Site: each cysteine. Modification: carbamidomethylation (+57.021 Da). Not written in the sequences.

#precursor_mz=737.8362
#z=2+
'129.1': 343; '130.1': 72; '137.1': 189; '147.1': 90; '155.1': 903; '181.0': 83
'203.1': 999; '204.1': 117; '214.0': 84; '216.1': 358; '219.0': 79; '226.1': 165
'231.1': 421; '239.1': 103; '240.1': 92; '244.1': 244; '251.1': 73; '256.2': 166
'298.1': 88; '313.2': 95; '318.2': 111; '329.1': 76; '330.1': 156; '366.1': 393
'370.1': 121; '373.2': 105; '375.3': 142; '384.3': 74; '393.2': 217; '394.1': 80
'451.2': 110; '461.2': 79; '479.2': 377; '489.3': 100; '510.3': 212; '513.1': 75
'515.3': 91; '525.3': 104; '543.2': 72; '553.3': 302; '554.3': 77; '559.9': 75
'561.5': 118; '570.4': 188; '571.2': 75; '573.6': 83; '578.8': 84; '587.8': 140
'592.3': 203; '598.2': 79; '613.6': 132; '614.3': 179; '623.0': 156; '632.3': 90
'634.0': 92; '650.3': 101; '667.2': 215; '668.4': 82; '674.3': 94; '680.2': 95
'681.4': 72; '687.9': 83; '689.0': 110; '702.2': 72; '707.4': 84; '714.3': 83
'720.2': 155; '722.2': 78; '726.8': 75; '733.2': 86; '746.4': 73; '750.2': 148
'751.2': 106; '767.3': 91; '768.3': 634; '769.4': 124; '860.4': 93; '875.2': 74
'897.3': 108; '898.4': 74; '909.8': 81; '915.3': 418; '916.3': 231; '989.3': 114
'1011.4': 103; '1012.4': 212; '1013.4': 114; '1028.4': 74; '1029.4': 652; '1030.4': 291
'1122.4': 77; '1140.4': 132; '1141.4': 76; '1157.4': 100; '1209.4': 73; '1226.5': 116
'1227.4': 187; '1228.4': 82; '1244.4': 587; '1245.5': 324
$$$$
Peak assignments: 137.1 (y1-H2O), 155.1 (y1), 203.1 (a2), 231.1 (b2), 239.1 (y2-NH3), 256.2 (y2), 318.2 (b3), 393.2 (y3), 394.1 (y3 13C), 515.3 (y8++), 543.2 (b5-NH3), 553.3 (y4), 554.3 (y4 13C), 623.0 (y10++), 667.2 (y5), 668.4 (y5 13C), 707.4 (b6), 768.3 (y6), 769.4 (y6 13C), 897.3 (y7-H2O), 915.3 (y7), 916.3 (y7 13C), 1012.4 (y8-NH3), 1013.4 (y8-NH3 13C), 1029.4 (y8), 1030.4 (y8 13C), 1157.4 (y9), 1226.5 (y10-H2O), 1244.4 (y10), 1245.5 (y10 13C)
Top candidate: VMSQNFTNCHTK(+8) - 0.99
Calculated mass: 1473.6584 Da
Precursor mass error: -0.4 ppm
From protein: Ras GTPase-activating protein-binding protein 1 (G3BP1, Q13283)
Species: Homo sapiens

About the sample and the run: The sample originates from Homo sapiens. Acquisition instrument: Orbitrap Fusion. Expect fragment mass errors of up to 0.5 m/z.